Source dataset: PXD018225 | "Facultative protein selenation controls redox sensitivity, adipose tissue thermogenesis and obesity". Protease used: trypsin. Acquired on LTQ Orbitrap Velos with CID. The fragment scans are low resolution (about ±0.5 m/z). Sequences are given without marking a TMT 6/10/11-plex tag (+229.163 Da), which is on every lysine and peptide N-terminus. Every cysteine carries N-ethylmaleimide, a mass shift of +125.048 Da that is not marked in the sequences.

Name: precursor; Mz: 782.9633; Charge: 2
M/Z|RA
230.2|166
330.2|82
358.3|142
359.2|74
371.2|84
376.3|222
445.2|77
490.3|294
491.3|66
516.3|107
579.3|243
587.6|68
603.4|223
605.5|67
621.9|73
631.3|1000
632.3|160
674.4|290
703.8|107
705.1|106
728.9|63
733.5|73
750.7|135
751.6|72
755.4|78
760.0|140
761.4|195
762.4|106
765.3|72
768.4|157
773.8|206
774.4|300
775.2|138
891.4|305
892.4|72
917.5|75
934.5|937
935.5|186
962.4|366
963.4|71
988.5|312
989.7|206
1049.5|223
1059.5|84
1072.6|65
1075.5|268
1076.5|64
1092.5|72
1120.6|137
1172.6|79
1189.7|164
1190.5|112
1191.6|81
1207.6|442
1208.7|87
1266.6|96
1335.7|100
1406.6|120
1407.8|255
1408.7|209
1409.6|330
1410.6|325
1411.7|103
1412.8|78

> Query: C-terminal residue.
The residue is lysine (K).

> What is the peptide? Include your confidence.
QSADFLAINK
Estimated confidence: 99%

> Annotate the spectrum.
330.2 a1, 358.3 b1 or y1-18, 376.3 y1, 445.2 b2, 490.3 y2, 491.3 y2+i, 516.3 b3, 603.4 y3, 631.3 b4, 632.3 b4+i, 674.4 y4, 761.4 b5-17, 762.4 b5-17+i, 774.4 p-18(2+), 891.4 b6, 892.4 b6+i, 917.5 y6-17, 934.5 y6, 935.5 y6+i, 962.4 b7, 963.4 b7+i, 1049.5 y7, 1075.5 b8, 1076.5 b8+i, 1120.6 y8, 1172.6 b9-17, 1189.7 b9 or y9-18, 1207.6 y9, 1208.7 y9+i

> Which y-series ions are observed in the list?
y1, y2, y3, y4, y6, y7, y8 and y9.

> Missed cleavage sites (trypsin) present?
No.